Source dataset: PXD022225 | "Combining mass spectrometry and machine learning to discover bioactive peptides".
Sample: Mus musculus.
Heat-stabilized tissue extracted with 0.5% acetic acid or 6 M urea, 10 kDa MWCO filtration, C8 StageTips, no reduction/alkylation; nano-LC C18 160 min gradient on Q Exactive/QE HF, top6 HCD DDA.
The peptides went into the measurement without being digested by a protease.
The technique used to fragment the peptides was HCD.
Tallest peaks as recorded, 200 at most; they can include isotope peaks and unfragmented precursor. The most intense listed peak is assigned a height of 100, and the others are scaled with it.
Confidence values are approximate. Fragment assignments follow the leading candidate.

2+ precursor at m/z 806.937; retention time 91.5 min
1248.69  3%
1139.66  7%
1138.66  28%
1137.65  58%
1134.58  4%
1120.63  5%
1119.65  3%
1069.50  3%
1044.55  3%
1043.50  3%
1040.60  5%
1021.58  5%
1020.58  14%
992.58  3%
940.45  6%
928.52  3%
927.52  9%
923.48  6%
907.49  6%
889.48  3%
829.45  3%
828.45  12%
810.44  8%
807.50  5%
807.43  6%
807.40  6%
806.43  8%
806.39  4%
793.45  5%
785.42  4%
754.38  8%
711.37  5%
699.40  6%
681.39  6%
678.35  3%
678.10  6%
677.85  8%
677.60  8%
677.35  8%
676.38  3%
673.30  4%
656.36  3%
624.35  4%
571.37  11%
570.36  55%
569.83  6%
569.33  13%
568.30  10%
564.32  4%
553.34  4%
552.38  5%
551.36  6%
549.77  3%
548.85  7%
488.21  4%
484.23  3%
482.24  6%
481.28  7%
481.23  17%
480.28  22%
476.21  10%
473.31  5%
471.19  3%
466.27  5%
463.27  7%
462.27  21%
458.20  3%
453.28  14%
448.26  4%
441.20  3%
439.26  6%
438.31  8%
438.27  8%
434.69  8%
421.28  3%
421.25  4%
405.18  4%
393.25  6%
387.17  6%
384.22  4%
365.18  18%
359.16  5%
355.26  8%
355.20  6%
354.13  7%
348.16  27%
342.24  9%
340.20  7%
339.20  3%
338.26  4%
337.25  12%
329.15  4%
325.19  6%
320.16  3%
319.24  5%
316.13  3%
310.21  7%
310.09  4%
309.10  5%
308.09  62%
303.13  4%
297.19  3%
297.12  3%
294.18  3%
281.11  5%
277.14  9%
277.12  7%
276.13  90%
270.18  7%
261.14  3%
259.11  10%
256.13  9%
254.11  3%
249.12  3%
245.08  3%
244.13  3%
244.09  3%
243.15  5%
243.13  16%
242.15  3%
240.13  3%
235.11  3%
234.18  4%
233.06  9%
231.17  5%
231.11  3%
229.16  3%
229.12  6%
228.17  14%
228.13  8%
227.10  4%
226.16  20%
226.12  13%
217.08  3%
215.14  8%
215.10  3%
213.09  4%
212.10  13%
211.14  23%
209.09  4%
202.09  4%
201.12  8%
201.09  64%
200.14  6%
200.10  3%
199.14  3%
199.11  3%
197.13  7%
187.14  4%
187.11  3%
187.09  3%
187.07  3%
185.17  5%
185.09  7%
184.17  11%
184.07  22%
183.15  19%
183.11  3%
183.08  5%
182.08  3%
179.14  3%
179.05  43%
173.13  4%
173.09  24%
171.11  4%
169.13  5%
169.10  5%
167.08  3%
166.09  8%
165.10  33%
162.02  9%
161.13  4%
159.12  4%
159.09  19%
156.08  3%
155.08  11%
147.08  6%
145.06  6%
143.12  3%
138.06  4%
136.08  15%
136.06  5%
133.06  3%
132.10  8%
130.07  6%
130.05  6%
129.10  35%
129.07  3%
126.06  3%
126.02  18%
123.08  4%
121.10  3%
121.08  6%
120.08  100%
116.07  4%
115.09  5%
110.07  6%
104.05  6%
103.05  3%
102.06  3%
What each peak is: y_2 +LV 231.17, y_4 +KN 473.31, y_5 +P 570.36, y_6 +E 699.40, y_7 +E 828.45, y_8 +V 927.52, y_9 +L 1040.60, y_10 +P 1137.65, y_10^2+ 569.33, b_2 +AE 201.09, b_3 +F 348.16, b_4 +Q 476.21, b_7 +PLV 785.42, b_9 +EE 1043.50, y_5-NH3 553.34, y_6-H2O 681.39, y_7-H2O 810.44, y_10-H2O 1119.65, y_10-NH3 1120.63, y_11-NH3 1248.69, y_11-H2O^2+ 624.35, b_2-H2O 183.08, b_4-H2O 458.20, a_2 173.09, a_3 320.16, internal PLV 310.21, internal QPL 339.20, internal PKN 340.20, internal EPK 355.20, internal EFQ-H2O 387.17, internal EFQ 405.18, internal QPLV 438.27, internal PLVE 439.26, internal PKNL 453.28, internal PLVEE 568.30, immonium E 102.06, immonium F 120.08, immonium F 13C 121.08, b_2 13C 202.09, y_10^2+ 13C 569.83, y_5 13C 571.37, y_7 13C 829.45, y_8 13C 928.52, y_10 13C 1138.66, y_10 13C2 1139.66
Best candidate: AEFQPLVEEPKNLV
ID confidence: firm
Calculated monoisotopic mass: 1611.8508 Da
Bond coverage: 10 of 13
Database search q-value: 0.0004
Order not fixed by the main ion series: A1-E2, K11-N12, L13-V14